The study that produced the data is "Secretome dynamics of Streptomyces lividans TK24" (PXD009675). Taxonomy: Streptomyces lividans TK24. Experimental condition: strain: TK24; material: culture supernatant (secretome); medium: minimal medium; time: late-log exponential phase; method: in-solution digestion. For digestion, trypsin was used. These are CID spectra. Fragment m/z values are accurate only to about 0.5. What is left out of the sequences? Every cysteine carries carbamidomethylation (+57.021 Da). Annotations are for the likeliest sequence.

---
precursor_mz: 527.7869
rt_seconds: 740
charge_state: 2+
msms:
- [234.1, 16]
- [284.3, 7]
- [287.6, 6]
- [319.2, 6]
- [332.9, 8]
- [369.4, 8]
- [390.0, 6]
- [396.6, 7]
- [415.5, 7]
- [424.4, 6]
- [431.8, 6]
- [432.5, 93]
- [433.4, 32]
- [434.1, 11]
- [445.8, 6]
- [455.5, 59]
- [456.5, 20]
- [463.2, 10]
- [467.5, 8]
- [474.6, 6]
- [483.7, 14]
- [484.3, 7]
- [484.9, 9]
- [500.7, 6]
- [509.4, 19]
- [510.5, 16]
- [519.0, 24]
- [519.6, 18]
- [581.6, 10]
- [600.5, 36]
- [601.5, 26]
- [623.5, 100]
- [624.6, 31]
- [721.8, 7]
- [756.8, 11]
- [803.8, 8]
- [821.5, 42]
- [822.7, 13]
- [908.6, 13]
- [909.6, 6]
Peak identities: {"y3 +SGA": 234.1, "y5 +PT": 432.5, "y7 +PA": 600.5, "y8 +R": 756.8, "b4": 455.5, "b6 +PA": 623.5, "b8 +PT": 821.5, "b9 +S": 908.6, "b10++ +G": 483.7, "b8-H2O": 803.8, "parent-H2O++": 519.0, "y5 isotope": 433.4, "b4 isotope": 456.5, "b6 isotope": 624.6, "b8 isotope": 822.7, "b9 isotope": 909.6}
What it could be:
  LGQRPAPTSGA, high, 99%
Mods: none
Formula: C44H75N15O15
Intensity explained: 70%
Bonds covered: 6 of 10
Protein: Secreted protein (SLIV_36430, A0ABN4ELR6)
Protein positions: 251-261
Neutral mass: 1053.559 Da
Residues the ladder does not order: L1-Q3, P5-A6, P7-T8